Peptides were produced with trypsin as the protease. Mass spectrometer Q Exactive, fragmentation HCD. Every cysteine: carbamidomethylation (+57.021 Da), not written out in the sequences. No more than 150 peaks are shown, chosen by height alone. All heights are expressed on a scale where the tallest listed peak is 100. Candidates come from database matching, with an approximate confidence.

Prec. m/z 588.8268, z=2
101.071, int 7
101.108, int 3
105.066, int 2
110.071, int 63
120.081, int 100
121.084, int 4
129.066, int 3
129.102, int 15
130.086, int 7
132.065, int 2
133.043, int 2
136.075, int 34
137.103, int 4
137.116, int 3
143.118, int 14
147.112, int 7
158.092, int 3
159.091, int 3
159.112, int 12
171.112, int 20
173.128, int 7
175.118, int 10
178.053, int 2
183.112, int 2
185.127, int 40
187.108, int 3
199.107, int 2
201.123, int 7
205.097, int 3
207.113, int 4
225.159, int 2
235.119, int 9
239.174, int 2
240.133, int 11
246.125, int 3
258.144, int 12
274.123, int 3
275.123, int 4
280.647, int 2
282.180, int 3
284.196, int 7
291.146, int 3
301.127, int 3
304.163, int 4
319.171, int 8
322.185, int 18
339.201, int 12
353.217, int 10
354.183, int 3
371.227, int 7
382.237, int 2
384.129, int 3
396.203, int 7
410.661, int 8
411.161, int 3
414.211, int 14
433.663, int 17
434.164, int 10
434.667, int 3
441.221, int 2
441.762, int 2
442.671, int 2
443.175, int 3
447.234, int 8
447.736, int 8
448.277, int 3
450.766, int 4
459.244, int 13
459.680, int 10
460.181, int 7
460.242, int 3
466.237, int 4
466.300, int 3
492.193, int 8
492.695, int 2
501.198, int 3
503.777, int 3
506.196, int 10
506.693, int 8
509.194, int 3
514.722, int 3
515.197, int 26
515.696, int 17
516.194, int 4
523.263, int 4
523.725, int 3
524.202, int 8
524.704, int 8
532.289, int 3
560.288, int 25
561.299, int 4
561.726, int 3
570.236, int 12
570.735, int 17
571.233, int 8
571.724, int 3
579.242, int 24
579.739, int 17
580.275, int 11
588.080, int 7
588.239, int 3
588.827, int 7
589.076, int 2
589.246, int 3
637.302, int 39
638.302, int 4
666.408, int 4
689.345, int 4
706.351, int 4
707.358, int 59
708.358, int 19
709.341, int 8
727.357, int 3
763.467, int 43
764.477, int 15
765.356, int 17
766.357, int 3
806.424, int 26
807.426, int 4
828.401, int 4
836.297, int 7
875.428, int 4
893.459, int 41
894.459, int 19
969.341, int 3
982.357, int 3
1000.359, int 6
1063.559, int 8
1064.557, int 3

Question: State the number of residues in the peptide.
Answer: A total of 10 residues.

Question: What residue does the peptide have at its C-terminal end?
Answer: Arginine, R.

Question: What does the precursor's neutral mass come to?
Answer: 1175.639 Da, where the mass equals 2 times (m/z − 1.00728).

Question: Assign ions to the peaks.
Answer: 185.127 y1, 322.185 y2, 459.244 y3, 560.288 y4, 707.358 y5, 354.183 y5 2+, 806.424 y6, 893.459 y7, 447.234 y7 2+, 503.777 y8 2+, 1063.559 y9, 532.289 y9 2+, 171.112 b2, 284.196 b3, 371.227 b4, 689.345 y5-H2O, 353.217 b4-H2O, 143.118 a2, 588.827 parent 2+, 159.112 internal-SV-CO, 173.128 internal-LS-CO, 183.112 internal-LS-H2O, 187.108 internal-SV, 201.123 internal-LS, 240.133 internal-GLS-H2O, 258.144 internal-GLS, 275.123 internal-HH, 110.071 H immonium, 120.081 F immonium, 121.084 F immonium M+1, 447.736 y7 2+ M+1, 708.358 y5 M+1, 807.426 y6 M+1, 894.459 y7 M+1, 1064.557 y9 M+1

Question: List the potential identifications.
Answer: LGLSVFTHHR[+10.0083]
Estimated confidence: 99%
Other candidates: n/a

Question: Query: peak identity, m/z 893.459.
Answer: It is y7 at m/z 893.459: the last 7 residues (SVFTHHR), charge 1+.

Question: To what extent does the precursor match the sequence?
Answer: From the calculated m/z, 588.8292, an error of -4.1 ppm follows.